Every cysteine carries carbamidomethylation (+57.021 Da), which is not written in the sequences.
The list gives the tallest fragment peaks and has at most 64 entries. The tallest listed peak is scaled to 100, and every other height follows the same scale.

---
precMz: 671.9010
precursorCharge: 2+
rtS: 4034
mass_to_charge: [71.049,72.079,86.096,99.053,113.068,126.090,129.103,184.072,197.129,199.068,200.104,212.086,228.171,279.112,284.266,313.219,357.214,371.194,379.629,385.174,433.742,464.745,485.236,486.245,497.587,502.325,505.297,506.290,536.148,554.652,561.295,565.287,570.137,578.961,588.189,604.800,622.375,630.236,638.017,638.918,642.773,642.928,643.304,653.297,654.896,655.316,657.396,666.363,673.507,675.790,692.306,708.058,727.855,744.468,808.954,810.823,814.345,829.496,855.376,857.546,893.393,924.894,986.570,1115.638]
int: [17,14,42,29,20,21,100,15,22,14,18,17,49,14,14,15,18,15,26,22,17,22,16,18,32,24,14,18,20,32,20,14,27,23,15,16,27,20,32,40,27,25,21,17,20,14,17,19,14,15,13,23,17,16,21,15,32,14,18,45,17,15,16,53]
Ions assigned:
- immonium V, 72.08
- immonium L/I, 86.10
- b2, 228.17
- b3, 357.21
- y4, 502.33
- y10^2+, 622.38
- y6, 744.47
- y7, 857.55
- y8, 986.57
- y9, 1115.64
Assignment: VKEEIEITLLR 0.99
PTMs: none | Elemental formula: C60H107N15O19 | Monoisotopic mass: 1341.7868 Da | Error: +0.5 ppm | Cleavages seen: 6 of 10 | From protein: Aminopeptidase P family protein (pepQ, I3R4C8) | Residues: 194-204 | Species: Haloferax mediterranei

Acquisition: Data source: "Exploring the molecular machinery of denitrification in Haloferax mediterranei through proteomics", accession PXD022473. Biological source: Haloferax mediterranei ATCC 33500. Conditions of this sample: strain: R-4 (ATCC 33500); material: membrane fraction (detergent micelles); genotype: wild type; treatment: anaerobic with 50 mM nitrate (denitrifying); time: 6 days anaerobic incubation; medium: 20% salt water with 0.5% yeast extract; extract: Triton X-100 solubilised membrane proteins; method: reversed-phase peptide LC, positive ESI QTOF, Auto MS/MS. Digestion was done with trypsin. These are CID spectra.